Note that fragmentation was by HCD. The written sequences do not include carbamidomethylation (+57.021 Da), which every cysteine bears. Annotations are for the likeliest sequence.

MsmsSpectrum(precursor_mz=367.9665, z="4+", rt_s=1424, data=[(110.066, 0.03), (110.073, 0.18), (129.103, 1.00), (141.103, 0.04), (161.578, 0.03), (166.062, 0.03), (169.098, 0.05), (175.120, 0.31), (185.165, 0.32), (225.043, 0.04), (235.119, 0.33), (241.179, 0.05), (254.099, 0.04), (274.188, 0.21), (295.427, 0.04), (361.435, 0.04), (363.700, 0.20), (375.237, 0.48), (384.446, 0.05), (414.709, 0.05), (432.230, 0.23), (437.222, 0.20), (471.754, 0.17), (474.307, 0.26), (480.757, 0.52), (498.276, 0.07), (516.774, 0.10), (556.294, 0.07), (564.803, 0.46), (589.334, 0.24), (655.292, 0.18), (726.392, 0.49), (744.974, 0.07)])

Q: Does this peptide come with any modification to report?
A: No reportable modification.

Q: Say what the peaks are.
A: y1 (175.120); y2 (274.188); y3 (375.237); y4 (474.307); y5 (589.334); y6 (726.392); y6++ (363.700); y7++ (432.230); y8++ (480.757); y10++ (564.803); b9++ (498.276); y8-H2O++ (471.754); y10-NH3++ (556.294); a2 (185.165); int PA-CO (141.103); int PA (169.098); int PH (235.119); immonium H (110.073)

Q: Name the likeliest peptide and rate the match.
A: VIKPAPHHDVTVR [99%]

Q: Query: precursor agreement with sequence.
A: The expected m/z is 367.9650, making the error +4.0 ppm.

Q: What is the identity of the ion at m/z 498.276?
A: m/z 498.276 is identified as b9++, representing the first 9 residues (VIKPAPHHD), charge 2+.

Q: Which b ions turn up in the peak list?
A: b9.